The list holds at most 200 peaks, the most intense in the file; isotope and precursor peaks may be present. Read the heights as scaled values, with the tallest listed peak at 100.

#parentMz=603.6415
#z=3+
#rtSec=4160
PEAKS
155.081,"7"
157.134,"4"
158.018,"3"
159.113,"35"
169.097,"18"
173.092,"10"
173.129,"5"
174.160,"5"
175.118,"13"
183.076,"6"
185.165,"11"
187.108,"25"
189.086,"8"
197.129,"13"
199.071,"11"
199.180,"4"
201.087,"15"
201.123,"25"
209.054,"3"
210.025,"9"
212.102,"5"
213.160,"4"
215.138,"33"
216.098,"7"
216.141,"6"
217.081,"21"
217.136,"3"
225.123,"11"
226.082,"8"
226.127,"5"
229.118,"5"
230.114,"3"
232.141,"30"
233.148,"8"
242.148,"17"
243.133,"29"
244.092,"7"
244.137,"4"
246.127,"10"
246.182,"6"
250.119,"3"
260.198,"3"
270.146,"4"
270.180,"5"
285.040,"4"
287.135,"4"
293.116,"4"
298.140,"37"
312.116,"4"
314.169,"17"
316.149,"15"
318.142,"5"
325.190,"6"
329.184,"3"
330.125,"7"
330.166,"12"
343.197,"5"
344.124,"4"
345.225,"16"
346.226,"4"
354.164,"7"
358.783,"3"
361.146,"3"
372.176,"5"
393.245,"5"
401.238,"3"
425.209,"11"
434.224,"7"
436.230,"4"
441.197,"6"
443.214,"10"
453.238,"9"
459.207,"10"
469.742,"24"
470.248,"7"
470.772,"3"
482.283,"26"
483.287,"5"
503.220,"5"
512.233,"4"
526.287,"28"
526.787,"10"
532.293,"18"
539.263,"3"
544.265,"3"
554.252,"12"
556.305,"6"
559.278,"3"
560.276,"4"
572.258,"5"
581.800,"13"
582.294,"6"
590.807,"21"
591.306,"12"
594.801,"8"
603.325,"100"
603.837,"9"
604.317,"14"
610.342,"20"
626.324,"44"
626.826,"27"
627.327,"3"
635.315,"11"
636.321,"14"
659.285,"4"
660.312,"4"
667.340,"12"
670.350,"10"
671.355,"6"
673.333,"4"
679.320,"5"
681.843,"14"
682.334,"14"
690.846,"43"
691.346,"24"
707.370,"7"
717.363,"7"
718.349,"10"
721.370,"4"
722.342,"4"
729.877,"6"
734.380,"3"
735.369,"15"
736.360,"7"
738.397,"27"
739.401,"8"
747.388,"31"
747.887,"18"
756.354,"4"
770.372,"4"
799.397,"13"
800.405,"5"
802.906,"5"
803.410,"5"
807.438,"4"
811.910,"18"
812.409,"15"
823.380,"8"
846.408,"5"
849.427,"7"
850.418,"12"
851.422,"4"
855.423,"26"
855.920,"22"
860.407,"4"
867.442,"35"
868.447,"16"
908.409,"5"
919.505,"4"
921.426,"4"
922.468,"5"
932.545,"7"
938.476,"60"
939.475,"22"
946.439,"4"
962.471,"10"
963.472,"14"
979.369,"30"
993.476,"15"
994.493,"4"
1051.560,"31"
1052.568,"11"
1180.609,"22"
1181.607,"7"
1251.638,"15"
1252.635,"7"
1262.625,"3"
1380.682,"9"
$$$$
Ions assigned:
- y1 +R, 175.118
- y2 +G, 232.141
- y3 +L, 345.225
- y4 +H, 482.283
- y5 +Q, 610.342
- y6 +Q, 738.397
- y7 +E, 867.442
- y7++, 434.224
- y8 +A, 938.476
- y8++, 469.742
- y9 +L, 1051.560
- y9++, 526.287
- y10 +E, 1180.609
- y10++, 590.807
- y11 +A, 1251.638
- y11++, 626.324
- y12 +E, 1380.682
- y12++, 690.846
- y13++ +L, 747.388
- y14++ +E, 811.910
- y15++ +S, 855.423
- b2 +VS, 187.108
- b3 +E, 316.149
- y6-NH3, 721.370
- y7-H2O, 849.427
- y7-NH3, 850.418
- y10-H2O++, 581.800
- y10-NH3++, 582.294
- y12-H2O++, 681.843
- y12-NH3++, 682.334
- y14-H2O++, 802.906
- y15-H2O++, 846.408
- b2-H2O, 169.097
- b3-H2O, 298.140
- a2, 159.113
- internal EA-CO, 173.092
- internal EA-H2O, 183.076
- internal SE-CO, 189.086
- internal SE-H2O, 199.071
- internal EA, 201.087
- internal EL-CO, 215.138
- internal SE, 217.081
- internal EL-H2O, 225.123
- internal EL, 243.133
- internal LEA, 314.169
- internal SEL, 330.166
- internal ELE-H2O, 354.164
- internal ELE, 372.176
- internal QHLG, 436.230
- internal ELEA, 443.214
- internal SELE, 459.207
- internal EL-CO iso1, 216.141
- internal EL iso1, 244.137
- y3 iso1, 346.226
- y8++ iso1, 470.248
- y4 iso1, 483.287
- y9++ iso1, 526.787
- y10++ iso1, 591.306
- y11++ iso1, 626.826
- y11++ iso2, 627.327
- y12++ iso1, 691.346
- y6 iso1, 739.401
- y13++ iso1, 747.887
- y14-H2O++ iso1, 803.410
- y14++ iso1, 812.409
- y7-NH3 iso1, 851.422
- y15++ iso1, 855.920
- y7 iso1, 868.447
- y8 iso1, 939.475
- y9 iso1, 1052.568
- y10 iso1, 1181.607
- y11 iso1, 1252.635
Leading candidate: VSELEAELAEQQHLGR (99%)
PTMs: none
Elemental formula: C76H125N23O28
Monoisotopic mass: 1807.9064 Da
Cleavages seen: 15 of 15
Measured neutral mass: 1807.903 Da
Residues the ladder does not order: none

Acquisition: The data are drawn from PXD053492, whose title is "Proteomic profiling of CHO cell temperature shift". Sample origin: Cricetulus griseus. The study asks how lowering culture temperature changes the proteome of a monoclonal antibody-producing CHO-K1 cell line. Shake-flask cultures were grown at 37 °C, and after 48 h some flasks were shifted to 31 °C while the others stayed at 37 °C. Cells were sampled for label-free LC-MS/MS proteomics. Sample conditions: strain: CHO-K1 (monoclonal antibody producing); material: cells; medium: SFM-II; treatment: 37 °C (no shift). The enzyme used for digestion was trypsin. MS instrument: Orbitrap Eclipse | fragmentation: HCD.